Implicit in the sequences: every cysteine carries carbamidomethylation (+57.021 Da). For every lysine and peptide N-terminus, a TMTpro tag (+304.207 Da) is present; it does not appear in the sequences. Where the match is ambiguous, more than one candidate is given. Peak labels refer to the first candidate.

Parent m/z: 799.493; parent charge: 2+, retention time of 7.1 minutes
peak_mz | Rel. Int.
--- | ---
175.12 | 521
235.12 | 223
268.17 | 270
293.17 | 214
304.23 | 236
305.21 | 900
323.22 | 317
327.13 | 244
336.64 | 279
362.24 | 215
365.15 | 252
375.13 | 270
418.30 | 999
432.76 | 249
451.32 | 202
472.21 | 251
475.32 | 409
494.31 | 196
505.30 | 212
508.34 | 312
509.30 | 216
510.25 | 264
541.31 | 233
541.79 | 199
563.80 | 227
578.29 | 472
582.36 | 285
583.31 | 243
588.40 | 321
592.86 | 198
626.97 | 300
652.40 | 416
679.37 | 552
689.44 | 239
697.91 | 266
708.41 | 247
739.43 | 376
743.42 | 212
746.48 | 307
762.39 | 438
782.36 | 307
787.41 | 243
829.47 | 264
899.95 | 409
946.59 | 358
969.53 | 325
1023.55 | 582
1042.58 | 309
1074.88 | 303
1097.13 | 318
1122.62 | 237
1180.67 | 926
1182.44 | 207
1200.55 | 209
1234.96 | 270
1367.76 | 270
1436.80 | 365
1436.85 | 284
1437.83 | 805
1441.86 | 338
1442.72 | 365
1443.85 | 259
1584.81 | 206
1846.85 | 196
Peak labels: 418.30 = b1, 1180.67 = y10, 305.21 = intact tag, 652.40 = y4, 475.32 = b2, 739.43 = y5, 946.59 = b7, 588.40 = b3, 508.34 = y2, 746.48 = b5, 689.44 = b4, 451.32 = y1
Call: IGLTGISGSGK - confident, 99%
PTMs: only the fixed ones | Molecular formula: C58[13C]14H126N14[15N]4O21 | Backbone bonds with an ion: 9 of 10 | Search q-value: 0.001 | Source protein: Bifunctional coenzyme A synthase (COASY, Q13057) | Protein positions: 361-371 | Organism: Homo sapiens | Specificity: one end was not made by the enzyme

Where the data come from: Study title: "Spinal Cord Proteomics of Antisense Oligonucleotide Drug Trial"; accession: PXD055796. Biological source: Homo sapiens. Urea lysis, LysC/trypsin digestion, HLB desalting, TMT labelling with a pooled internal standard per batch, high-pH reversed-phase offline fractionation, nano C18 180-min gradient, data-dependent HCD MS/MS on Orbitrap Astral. Experimental condition: run type: fraction series; material: spinal cord tissue; extract: high-pH reversed-phase peptide fraction; fraction: 28. The protein sample was treated with trypsin for digestion. MS2 spectra: HCD, acquired on Orbitrap Astral.